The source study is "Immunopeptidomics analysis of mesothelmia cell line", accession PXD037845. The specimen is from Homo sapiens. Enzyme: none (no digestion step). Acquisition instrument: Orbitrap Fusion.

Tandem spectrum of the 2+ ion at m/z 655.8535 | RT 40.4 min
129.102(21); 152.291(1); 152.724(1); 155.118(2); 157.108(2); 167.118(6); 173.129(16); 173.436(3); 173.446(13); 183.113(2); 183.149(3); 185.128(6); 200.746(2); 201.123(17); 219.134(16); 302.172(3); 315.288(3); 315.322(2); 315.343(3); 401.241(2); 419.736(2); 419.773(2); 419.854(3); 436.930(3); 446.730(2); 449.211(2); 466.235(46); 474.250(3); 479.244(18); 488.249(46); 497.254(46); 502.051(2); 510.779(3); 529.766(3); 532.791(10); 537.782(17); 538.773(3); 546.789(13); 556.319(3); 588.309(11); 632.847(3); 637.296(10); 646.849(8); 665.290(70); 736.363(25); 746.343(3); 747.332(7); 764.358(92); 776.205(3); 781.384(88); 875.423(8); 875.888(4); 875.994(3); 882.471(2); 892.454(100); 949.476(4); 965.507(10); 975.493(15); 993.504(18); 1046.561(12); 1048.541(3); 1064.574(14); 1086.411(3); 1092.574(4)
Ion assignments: 219.134 -> y2; 449.211 -> b3; 665.290 -> b5; 764.358 -> b6; 892.454 -> b7; 446.730 -> b7²⁺; 993.504 -> b8; 497.254 -> b8²⁺; 1092.574 -> b9; 546.789 -> b9²⁺; 201.123 -> y2-H2O; 401.241 -> y4-H2O; 746.343 -> b6-H2O; 747.332 -> b6-NH3; 875.423 -> b7-NH3; 975.493 -> b8-H2O; 488.249 -> b8-H2O²⁺; 537.782 -> b9-H2O²⁺; 588.309 -> b10-H2O²⁺; 637.296 -> a5; 736.363 -> a6; 965.507 -> a8; 1064.574 -> a9; 646.849 -> parent-H2O²⁺; 302.172 -> int TVT
ID: REYSEVKTVTV
Certainty: secure, 99%
Runners-up: none
PTMs: none
Error: +3.6 ppm
Intensity explained: 64%
Bonds covered: 6 of 10
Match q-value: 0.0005
Protein match: Retinal dehydrogenase 2 (ALDH1A2, O94788)
Location: 501-511
Protein's organism: Homo sapiens
Precursor neutral mass: 1309.692 Da
Order not fixed by the main ion series: R1-Y3, S4-E5, T10-V11